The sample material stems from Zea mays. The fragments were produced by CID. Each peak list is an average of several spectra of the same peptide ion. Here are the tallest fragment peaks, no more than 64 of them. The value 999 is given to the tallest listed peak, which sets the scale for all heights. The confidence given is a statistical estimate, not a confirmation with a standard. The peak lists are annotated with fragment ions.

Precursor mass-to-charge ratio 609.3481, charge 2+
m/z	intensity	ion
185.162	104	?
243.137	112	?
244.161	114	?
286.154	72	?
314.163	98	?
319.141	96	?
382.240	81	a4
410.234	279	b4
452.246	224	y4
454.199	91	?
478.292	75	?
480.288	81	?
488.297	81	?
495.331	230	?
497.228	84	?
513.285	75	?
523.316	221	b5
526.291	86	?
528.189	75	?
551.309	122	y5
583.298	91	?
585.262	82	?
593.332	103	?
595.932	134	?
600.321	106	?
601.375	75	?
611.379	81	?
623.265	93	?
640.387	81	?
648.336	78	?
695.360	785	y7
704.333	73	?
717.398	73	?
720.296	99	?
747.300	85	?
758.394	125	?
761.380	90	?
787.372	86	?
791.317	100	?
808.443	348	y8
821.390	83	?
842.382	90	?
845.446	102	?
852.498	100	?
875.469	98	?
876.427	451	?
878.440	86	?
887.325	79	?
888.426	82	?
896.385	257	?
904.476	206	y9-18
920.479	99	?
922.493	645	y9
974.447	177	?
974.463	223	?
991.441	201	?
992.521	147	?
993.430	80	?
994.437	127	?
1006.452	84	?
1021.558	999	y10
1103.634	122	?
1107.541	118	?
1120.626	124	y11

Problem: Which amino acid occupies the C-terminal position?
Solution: Lysine (K)

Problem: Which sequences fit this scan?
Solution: PVVNLSGVFGTK
Reliability: 99%
Next best: none

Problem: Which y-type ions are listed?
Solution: y4, y5, y7, y8, y9, y10 and y11.